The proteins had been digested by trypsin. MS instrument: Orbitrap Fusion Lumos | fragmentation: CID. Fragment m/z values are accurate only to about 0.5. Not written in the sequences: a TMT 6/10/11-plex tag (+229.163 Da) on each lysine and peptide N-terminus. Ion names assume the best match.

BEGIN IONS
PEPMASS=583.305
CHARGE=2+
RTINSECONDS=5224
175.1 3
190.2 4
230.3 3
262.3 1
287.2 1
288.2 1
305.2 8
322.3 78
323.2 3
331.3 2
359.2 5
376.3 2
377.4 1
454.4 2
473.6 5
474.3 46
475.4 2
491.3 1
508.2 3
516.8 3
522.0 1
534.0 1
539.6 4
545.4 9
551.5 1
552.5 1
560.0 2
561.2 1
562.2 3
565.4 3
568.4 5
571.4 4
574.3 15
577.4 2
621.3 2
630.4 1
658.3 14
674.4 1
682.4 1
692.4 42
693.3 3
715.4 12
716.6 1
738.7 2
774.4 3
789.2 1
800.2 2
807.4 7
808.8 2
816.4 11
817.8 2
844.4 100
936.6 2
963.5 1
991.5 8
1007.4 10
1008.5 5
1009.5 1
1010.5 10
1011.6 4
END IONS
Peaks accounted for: 175.1 is y1; 322.3 is y2; 508.2 is y4; 692.4 is y6; 807.4 is y7; 359.2 is b1; 474.3 is b2; 545.4 is b3; 658.3 is b4; 715.4 is b5; 844.4 is b6; 991.5 is b7; 305.2 is y2-NH3; 816.4 is a6; 574.3 is prec-H2O++; 475.4 is b2 iso1; 693.3 is y6 iso1; 716.6 is b5 iso1
Best candidate: EDALGEFR - 99%
Molecular formula: C48[13C]4H81N12[15N]O17
Theoretical neutral mass: 1164.5978 Da
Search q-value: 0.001
Residues whose order the peaks leave open: none